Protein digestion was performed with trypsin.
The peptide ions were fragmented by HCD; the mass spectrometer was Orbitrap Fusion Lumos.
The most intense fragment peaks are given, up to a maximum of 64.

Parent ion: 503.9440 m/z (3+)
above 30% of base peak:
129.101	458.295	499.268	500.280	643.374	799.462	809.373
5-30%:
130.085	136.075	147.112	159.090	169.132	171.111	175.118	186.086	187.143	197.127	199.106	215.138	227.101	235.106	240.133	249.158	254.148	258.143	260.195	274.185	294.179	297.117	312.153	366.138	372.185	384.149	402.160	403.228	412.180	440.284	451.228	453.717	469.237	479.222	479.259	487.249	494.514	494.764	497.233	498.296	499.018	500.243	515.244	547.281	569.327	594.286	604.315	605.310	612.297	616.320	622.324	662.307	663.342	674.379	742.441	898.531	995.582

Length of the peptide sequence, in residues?
Its length is 15 residues.

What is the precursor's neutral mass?
Result 1508.810 Da; calc: (m/z − 1.00728) × 3.

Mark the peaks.
y1 +K = 147.11; y2 +L = 260.20; y4 +PT = 458.30; y6 +GQ = 643.37; y7 +V = 742.44; y8 +G = 799.46; y9 +V = 898.53; y10 +P = 995.58; y10^2 = 498.30; b4 = 402.16; b5 +L = 515.24; b6 +P = 612.30; y1-H2O = 129.10; y1-NH3 = 130.09; y4-H2O = 440.28; y5-NH3 = 569.33; b3-H2O = 297.12; b4-H2O = 384.15; b5-H2O = 497.23; b6-H2O = 594.29; a5 = 487.25; PV-CO internal = 169.13; PT-CO internal = 171.11; GQ internal = 186.09; TL-CO internal = 187.14; PV internal = 197.13; PT internal = 199.11; TL internal = 215.14; PVG internal = 254.15

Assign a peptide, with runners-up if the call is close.
#1 EGQSLPVGVGQPTLK (0.99)

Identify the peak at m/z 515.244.
Ion: b5. m/z: 515.244. Corresponds to the first 5 residues (EGQSL), charge 1+.